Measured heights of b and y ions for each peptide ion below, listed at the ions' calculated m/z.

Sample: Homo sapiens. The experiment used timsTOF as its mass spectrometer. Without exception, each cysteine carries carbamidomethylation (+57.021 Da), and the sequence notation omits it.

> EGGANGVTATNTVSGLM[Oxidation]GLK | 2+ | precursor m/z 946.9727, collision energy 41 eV
317.218 62 y3
634.359 87 y6
721.391 100 y7
757.348 85 b9
820.460 80 y8
1035.550 48 y10
1136.598 45 y11
1207.635 67 y12
1308.683 51 y13

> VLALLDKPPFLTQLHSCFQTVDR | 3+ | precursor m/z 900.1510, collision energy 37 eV
397.281 54 b4
510.365 32 b5
575.259 36 y9(2+)
618.321 55 y5
625.392 42 b6
753.487 76 b7
775.471 92 b14(2+)
844.001 100 b15(2+)
925.420 28 y7
967.532 24 b17(2+)
973.483 86 y16(2+)
1012.452 38 y8
1037.531 74 y17(2+)
1095.044 96 y18(2+)
1149.511 29 y9
1151.586 51 y19(2+)
1155.619 54 b20(2+)
1208.128 67 y20(2+)
1262.595 45 y10
1262.667 34 b22(2+)
1491.701 22 y12

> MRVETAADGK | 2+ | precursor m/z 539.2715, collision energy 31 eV
319.161 72 y3
390.198 25 y4
516.260 29 b4
562.283 33 y6
617.308 26 b5
688.345 100 b6
691.326 33 y7
759.382 84 b7
790.394 59 y8
874.409 80 b8
931.430 26 b9
946.495 29 y9

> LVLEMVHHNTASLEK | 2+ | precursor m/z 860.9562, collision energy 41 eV
326.244 100 b3
455.286 24 b4
685.395 55 b6
762.399 79 y7
899.458 43 y8
1036.517 57 y9
1135.585 56 y10

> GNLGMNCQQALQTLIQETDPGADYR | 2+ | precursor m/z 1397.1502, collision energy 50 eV
678.321 57 y6
793.348 81 y7
894.395 42 y8
1023.438 100 y9
1151.496 53 y10
1642.804 51 b15

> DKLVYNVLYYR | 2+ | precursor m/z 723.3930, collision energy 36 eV
244.129 65 b2
338.182 45 y2
357.213 95 b3
456.282 90 b4
501.246 20 y3
614.330 32 y4
619.345 29 b5
713.398 22 y5
733.388 29 b6
827.441 51 y6
832.456 36 b7
945.540 21 b8
990.504 100 y7
1089.573 56 y8
1108.604 35 b9
1202.657 34 y9

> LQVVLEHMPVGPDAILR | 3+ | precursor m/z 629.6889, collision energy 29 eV
242.150 33 b2
288.203 27 y2
341.218 53 b3
342.706 16 y6(2+)
371.216 46 y7(2+)
401.287 14 y3
410.240 32 b7(2+)
440.287 9 b4
469.277 28 y9(2+)
472.324 33 y4
475.760 28 b8(2+)
524.286 22 b9(2+)
534.797 33 y10(2+)
553.371 15 b5
587.351 17 y5
603.327 25 y11(2+)
667.848 21 y12(2+)
682.413 8 b6
684.404 19 y6
708.371 28 b13(2+)
724.390 32 y13(2+)
741.425 51 y7
773.924 100 y14(2+)
819.472 14 b7
823.458 39 y15(2+)
840.494 15 y8
887.488 11 y16(2+)
937.547 27 y9
950.513 14 b8
1068.587 26 y10
1146.634 20 b10
1203.655 16 b11
1205.646 17 y11
1447.773 21 y13

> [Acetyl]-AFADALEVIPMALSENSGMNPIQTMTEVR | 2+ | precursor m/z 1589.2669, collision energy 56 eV
274.187 70 y2
504.278 34 y4
518.225 45 b5
631.309 39 b6
635.318 95 y5
736.366 57 y6
760.351 59 b7
859.420 48 b8
864.424 38 y7
972.504 100 b9
1069.556 48 b10
1074.561 48 y9
1188.604 77 y10
1200.597 36 b11

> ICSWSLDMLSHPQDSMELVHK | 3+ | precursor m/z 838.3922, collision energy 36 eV
274.122 72 b2
284.172 40 y2
361.154 57 b3
383.240 40 y3
496.324 38 y4
547.233 81 b4
592.292 45 y10(2+)
660.822 48 y11(2+)
704.338 73 y12(2+)
756.407 35 y6
760.880 79 y13(2+)
826.400 89 y14(2+)
843.439 24 y7
862.376 29 b7
883.914 95 y15(2+)
940.456 78 y16(2+)
958.466 29 y8
983.972 38 y17(2+)
993.417 30 b8
1077.011 42 y18(2+)
1106.501 21 b9
1120.527 100 y19(2+)
1183.578 63 y10
1184.032 29 b20(2+)
1200.543 38 y20(2+)
1320.636 25 y11
1330.592 59 b11

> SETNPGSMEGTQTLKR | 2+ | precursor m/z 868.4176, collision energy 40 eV
432.173 100 b4
529.225 80 b5
803.473 29 y7
932.516 29 y8
1063.556 39 y9
1150.589 75 y10
1207.610 57 y11
1304.663 28 y12
1418.706 35 y13

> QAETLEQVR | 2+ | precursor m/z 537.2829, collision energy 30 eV
274.187 22 y2
329.146 19 b3
402.246 33 y3
430.193 27 b4
531.289 100 y4
543.277 21 b5
644.373 75 y5
672.320 20 b6
745.420 36 y6
800.378 11 b7
874.463 17 y7
945.500 19 y8

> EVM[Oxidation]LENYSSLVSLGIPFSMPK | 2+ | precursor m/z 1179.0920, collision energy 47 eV
462.238 52 y4
706.359 100 y6
819.443 50 y7
876.465 43 y8
982.419 35 b8
1076.581 47 y10
1182.535 78 b10